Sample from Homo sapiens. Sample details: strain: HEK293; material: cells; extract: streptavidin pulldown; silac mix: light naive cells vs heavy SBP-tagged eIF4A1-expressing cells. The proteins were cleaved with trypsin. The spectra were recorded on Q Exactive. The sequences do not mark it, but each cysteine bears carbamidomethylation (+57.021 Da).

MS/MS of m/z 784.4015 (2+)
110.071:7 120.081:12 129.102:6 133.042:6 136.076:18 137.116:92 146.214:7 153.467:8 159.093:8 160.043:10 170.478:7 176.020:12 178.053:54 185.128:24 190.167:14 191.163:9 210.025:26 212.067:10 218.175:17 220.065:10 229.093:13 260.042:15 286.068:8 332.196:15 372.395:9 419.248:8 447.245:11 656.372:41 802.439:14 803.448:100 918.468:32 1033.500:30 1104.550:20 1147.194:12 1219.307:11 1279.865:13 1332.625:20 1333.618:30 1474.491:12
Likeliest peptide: K[Label:13C(6)15N(2)]VNNADDFPNLFR[Label:13C(6)15N(4)] (confidence 99%)
Modified residues: a heavy SILAC label on K1 and a heavy SILAC label on R13 | Chemical formula: C57[13C]12H104N14[15N]6O21 | Precursor error: -1.6 ppm | Bonds covered: 8 of 12 | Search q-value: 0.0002 | Species: Homo sapiens | Neutral mass: 1566.788 Da | Order taken from the database: K1-V2, P9-L11
Matched peaks: y_1 +R[Label:13C(6)15N(4)] 185.128, y_2 +F 332.196, y_5 +PNL 656.372, y_6 +F 803.448, y_7 +D 918.468, y_8 +D 1033.500, y_9 +A 1104.550, y_11 +NN 1332.625, b_2-H2O 218.175, b_4-NH3 447.245, int. NN 229.093, imm. F 120.081, y_11 13C 1333.618